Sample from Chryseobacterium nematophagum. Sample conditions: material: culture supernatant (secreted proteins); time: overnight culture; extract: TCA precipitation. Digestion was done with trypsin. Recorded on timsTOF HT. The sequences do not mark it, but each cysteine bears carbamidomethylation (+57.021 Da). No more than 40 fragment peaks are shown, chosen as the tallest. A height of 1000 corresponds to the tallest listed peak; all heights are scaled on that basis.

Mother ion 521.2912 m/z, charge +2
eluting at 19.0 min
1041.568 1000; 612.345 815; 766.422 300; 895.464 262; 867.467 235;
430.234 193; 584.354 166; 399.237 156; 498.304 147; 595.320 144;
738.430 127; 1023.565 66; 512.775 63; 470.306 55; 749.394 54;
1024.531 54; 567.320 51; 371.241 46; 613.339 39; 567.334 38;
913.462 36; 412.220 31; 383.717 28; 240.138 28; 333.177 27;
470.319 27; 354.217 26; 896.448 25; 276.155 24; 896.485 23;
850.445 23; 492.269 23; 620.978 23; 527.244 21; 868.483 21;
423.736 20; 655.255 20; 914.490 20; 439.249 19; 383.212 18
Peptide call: RIEVNPGQ(deam)K
Confidence in the match: 0.99
Chemical formula: C44H76N14O15 | Calculated mass: 1040.5615 Da | Precursor mass error: +6.1 ppm | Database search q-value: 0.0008 | Measured neutral mass: 1040.568 Da
Peak assignments:
| m/z | ion |
|---|---|
| 276.155 | y2+ |
| 333.177 | y3+ |
| 430.234 | y4+ |
| 399.237 | b3+ |
| 498.304 | b4+ |
| 612.345 | b5+ |
| 766.422 | b7+ |
| 383.717 | b7++ |
| 895.464 | b8+ |
| 412.220 | y4-H2O+ |
| 527.244 | y5-NH3+ |
| 867.467 | y8-H2O+ |
| 595.320 | b5-NH3+ |
| 749.394 | b7-NH3+ |
| 371.241 | a3+ |
| 470.306 | a4+ |
| 584.354 | a5+ |
| 738.430 | a7+ |
| 512.775 | precursor-NH3++ |
| 1041.568 | precursor+ |